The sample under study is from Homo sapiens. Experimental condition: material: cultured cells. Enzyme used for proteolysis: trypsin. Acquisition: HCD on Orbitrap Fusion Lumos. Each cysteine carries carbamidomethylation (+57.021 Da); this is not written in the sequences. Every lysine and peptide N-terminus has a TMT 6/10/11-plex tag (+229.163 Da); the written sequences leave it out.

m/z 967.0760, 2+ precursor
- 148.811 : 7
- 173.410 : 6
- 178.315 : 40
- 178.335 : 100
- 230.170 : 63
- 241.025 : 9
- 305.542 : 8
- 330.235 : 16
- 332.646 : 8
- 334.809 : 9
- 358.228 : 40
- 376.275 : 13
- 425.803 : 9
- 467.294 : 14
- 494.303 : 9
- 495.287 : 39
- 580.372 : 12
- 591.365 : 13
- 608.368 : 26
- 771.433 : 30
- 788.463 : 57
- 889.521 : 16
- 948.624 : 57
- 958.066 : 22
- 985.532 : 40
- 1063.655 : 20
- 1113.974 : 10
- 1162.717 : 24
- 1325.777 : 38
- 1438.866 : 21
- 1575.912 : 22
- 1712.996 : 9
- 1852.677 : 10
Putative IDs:
- QHLYVDKNTK	secure, 99%
Modifications: only the fixed ones
Chemical formula: C79[13C]12H148N19[15N]3O23
Monoisotopic mass: 1932.1401 Da
Share of listed intensity explained: 69%
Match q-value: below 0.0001
Source protein: Succinate--CoA ligase [ADP/GDP-forming] subunit alpha, mitochondrial (SUCLG1, P53597)
Protein's organism: Homo sapiens
Order not shown by the fragments: N8-T9
Labelled peaks: y1+ (376.28) | y3+ (591.37) | y4+ (948.62) | y5+ (1063.66) | y6+ (1162.72) | y7+ (1325.78) | y8+ (1438.87) | y9+ (1575.91) | y9++ (788.46) | b1+ (358.23) | b2+ (495.29) | b3+ (608.37) | b4+ (771.43) | b6+ (985.53) | a1+ (330.24) | a2+ (467.29) | a3+ (580.37) | parent-H2O++ (958.07) | tag ion (230.17)